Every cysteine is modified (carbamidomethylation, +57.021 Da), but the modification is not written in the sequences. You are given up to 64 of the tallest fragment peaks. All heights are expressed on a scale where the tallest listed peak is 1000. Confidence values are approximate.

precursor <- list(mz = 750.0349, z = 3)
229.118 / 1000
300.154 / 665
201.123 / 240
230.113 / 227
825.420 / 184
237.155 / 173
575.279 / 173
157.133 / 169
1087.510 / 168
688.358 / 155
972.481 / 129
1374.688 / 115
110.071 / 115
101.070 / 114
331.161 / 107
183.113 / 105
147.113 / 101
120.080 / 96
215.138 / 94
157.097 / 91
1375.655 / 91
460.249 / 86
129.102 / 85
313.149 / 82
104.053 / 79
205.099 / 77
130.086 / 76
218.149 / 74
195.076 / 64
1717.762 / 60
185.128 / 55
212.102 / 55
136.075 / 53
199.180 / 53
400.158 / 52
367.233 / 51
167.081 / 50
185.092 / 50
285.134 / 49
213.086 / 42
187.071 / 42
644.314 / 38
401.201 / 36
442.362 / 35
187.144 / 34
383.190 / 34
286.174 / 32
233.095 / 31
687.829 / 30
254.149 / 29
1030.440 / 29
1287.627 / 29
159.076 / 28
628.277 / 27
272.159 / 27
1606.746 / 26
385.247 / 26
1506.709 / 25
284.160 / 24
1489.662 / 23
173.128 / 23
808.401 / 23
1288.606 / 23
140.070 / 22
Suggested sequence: IDAITQTMSSLDFHIDNQAK
Confidence in the match: very high, 98%
Runners-up: none found
PTMs: none
Formula: C96H154N26O34S
Source protein: Methyl-accepting transducer domain-containing protein (HMPREF9195_01972, A0AA87NPC6)
Neutral mass: 2247.083 Da
Residues the ladder does not order: I1-D2, I4-Q6, T7-M8, S10-L11, N17-Q18
Annotation:
- b2, 229.12
- b3, 300.15
- a2, 201.12
- TQ internal, 230.11
- y7, 825.42
- y5, 575.28
- AI-CO internal, 157.13
- y9, 1087.51
- y6, 688.36
- y8, 972.48
- imm(H), 110.07
- imm(Q), 101.07
- TQT internal, 331.16
- y1, 147.11
- imm(F), 120.08
- IT internal, 215.14
- y4, 460.25
- y1-H2O, 129.10
- TQT-H2O internal, 313.15
- imm(M), 104.05
- TM-CO internal, 205.10
- y1-NH3, 130.09
- y2, 218.15
- y15-NH3, 1717.76
- AI internal, 185.13
- TQ-H2O internal, 212.10
- DFH internal, 400.16
- FH internal, 285.13
- DA internal, 187.07
- y11 2+, 644.31
- DAIT internal, 401.20
- IT-CO internal, 187.14
- AIT internal, 286.17
- TM internal, 233.10
- y12 2+, 687.83
- y11, 1287.63
- DA-CO internal, 159.08
- a3, 272.16
- y14, 1606.75
- y7-NH3, 808.40

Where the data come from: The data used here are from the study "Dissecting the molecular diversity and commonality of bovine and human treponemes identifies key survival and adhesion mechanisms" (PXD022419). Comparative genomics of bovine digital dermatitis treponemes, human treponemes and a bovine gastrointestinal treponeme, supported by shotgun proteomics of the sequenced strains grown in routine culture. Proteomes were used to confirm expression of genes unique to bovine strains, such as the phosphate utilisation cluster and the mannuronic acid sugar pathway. Sample details: material: cell pellet. The peptides come from proteins digested with trypsin. Mass spectrometer: Q Exactive.